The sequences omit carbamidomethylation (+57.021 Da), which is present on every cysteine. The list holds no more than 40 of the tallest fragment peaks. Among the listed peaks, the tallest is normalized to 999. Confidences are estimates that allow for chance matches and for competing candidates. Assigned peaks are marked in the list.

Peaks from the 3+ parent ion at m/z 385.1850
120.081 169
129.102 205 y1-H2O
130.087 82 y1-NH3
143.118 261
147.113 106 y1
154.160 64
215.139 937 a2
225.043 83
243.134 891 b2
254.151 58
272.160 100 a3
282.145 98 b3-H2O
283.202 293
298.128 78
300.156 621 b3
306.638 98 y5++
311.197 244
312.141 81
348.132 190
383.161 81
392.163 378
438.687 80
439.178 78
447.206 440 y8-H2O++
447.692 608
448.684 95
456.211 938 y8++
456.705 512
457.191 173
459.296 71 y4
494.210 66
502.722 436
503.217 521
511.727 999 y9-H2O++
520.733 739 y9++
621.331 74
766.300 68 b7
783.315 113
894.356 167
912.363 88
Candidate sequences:
#1 LEGLEDALQK and a calcium ion in place of two protons (+37.947 Da), position not fixed by the fragments | strong, 90%

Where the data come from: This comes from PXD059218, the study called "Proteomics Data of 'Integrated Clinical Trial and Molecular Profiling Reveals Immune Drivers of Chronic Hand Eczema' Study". Derived from Homo sapiens. Conditions of this sample: material: skin. Enzyme used for proteolysis: trypsin. Mass spectrometer Orbitrap Exploris 480, fragmentation HCD.